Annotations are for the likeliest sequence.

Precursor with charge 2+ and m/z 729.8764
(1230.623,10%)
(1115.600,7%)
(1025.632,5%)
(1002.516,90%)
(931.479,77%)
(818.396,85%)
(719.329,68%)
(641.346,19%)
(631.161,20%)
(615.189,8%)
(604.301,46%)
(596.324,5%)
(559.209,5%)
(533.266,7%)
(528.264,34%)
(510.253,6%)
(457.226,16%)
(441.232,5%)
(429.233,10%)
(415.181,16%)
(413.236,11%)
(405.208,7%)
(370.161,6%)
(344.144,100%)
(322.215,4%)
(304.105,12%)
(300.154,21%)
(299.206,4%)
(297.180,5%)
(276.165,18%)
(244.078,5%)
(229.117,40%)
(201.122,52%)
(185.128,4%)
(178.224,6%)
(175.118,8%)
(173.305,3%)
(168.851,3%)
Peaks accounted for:
344.144 b3
1002.516 y9
818.396 y7
931.479 y8
719.329 y6
201.122 a2
604.301 y5
229.117 b2
528.264 b5
300.154 int(DIA)
641.346 b6
276.165 y2
457.226 b4
413.236 int(LDIA)
1230.623 y11
429.233 a4
175.118 y1
405.208 y3
533.266 y4
1115.600 y10
510.253 b5-H2O
185.128 int(IA)
Ranking:
1. DLDIALVDAQETR (very high)
Molecular formula: C61H103N17O24; Precursor error: +1.4 ppm; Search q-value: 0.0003; From protein: DNA topoisomerase 1 (topA, A0R5D9); Species: Mycolicibacterium smegmatis

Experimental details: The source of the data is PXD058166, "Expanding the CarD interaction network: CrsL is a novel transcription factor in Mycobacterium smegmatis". Derived from Mycolicibacterium smegmatis. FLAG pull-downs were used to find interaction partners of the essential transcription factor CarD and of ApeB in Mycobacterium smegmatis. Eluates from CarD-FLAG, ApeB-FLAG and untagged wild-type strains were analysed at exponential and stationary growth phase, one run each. The sample: material: cells; genotype: ApeB-FLAG; treatment: anhydrotetracycline induction; dose: 10 ng/mL anhydrotetracycline; time: exponential phase (6 h); medium: Middlebrook 7H9 with 0.2% glycerol and 0.05% Tween 80; extract: anti-FLAG immunoprecipitation eluate. Enzyme used for proteolysis: trypsin. Spectra were acquired by HCD fragmentation; the instrument was Orbitrap Fusion Lumos.